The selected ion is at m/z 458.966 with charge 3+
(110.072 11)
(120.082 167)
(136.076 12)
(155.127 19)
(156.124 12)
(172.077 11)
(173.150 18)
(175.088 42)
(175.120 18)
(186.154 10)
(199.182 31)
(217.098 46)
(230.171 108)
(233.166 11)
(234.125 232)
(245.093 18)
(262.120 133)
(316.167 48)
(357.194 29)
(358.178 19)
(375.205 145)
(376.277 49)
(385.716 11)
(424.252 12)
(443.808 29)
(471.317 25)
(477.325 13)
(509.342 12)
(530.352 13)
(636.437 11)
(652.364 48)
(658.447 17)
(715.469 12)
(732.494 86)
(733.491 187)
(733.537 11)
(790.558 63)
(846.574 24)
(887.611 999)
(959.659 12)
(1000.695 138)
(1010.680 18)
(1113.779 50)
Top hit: NFLIPGK[+229.1629]K[+229.1629] 99%
Modifications: a TMT 6/10/11-plex tag on K7 and a TMT 6/10/11-plex tag on K8
Chemical formula: C60[13C]8H113N13[15N]2O14
Calculated monoisotopic mass: 1373.8801 Da
Protein's organism: Cupriavidus necator
Residues whose order the peaks leave open: N1-F2
Fragment matches:
(110.072 11) unknown
(120.082 167) Imm-F
(136.076 12) unknown
(155.127 19) unknown
(156.124 12) unknown
(172.077 11) unknown
(173.150 18) unknown
(175.088 42) unknown
(175.120 18) unknown
(186.154 10) unknown
(199.182 31) unknown
(217.098 46) unknown
(230.171 108) intact tag
(233.166 11) unknown
(234.125 232) a2
(245.093 18) b2-NH3
(262.120 133) b2
(316.167 48) unknown
(357.194 29) b3-H2O
(358.178 19) b3-NH3
(375.205 145) b3
(376.277 49) y1
(385.716 11) unknown
(424.252 12) unknown
(443.808 29) unknown
(471.317 25) unknown
(477.325 13) unknown
(509.342 12) unknown
(530.352 13) unknown
(636.437 11) unknown
(652.364 48) unknown
(658.447 17) unknown
(715.469 12) unknown
(732.494 86) unknown
(733.491 187) unknown
(733.537 11) y2
(790.558 63) y3
(846.574 24) unknown
(887.611 999) y4
(959.659 12) unknown
(1000.695 138) y5
(1010.680 18) unknown
(1113.779 50) y6

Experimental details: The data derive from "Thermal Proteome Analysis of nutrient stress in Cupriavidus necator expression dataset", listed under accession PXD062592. Biological source: Cupriavidus necator H16. Experimental condition: strain: H16; material: cells. Digest: trypsin. Which instrument? Q Exactive. These are deconvoluted peaks, so an ion of higher charge, the precursor included, can appear at its 1+ m/z.